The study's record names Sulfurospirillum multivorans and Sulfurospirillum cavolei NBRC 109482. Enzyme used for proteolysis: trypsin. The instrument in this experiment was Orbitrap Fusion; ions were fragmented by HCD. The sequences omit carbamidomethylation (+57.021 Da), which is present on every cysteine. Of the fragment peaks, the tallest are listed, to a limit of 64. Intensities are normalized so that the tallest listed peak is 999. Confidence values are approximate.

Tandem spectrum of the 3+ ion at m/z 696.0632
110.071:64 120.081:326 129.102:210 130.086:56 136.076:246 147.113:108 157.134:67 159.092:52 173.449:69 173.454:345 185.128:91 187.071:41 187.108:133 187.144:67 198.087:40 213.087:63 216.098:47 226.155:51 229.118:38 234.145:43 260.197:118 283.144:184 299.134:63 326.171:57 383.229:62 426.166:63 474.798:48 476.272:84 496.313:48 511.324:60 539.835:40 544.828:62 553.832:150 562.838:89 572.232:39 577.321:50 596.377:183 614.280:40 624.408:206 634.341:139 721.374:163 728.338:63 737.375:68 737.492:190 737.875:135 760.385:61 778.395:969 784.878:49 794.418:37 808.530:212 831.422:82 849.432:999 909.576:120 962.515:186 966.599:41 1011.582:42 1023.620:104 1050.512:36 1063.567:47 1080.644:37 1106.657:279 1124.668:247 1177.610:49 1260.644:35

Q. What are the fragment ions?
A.
y1	147.113
y2	260.197
y4	476.272
y5	577.321
y6	634.341
y7	721.374
y8	778.395
y9	849.432
y10	962.515
y11	1063.567
y13	1177.610
b2	226.155
b5	511.324
b6	624.408
b7	737.492
b8	808.530
b9	909.576
b10	966.599
b11	1023.620
b12	1124.668
b12^2+	562.838
y1-H2O	129.102
y1-NH3	130.086
y8-H2O	760.385
y9-H2O	831.422
y14-H2O	1260.644
b10-H2O^2+	474.798
b12-H2O	1106.657
b12-H2O^2+	553.832
internal IA-CO	157.134
internal IA	185.128
internal TGG-H2O	198.087
internal TGG	216.098
internal PTIA	383.229
internal PTIAI	496.313

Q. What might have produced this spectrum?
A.
#1 KPTIAILATGGTIAGSGTSELK (99%)

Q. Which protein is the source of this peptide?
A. L-asparagine amidohydrolase (ansA, A0AA86AQI4, Sulfurospirillum multivorans), residues 21 to 42.

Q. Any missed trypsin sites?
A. No site was missed.

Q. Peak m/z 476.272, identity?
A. m/z 476.272 is due to y4, that is, the last 4 residues (SELK), charge 1+.

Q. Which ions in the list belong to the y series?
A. y1, y2, y4, y5, y6, y7, y8, y9, y10, y11 and y13.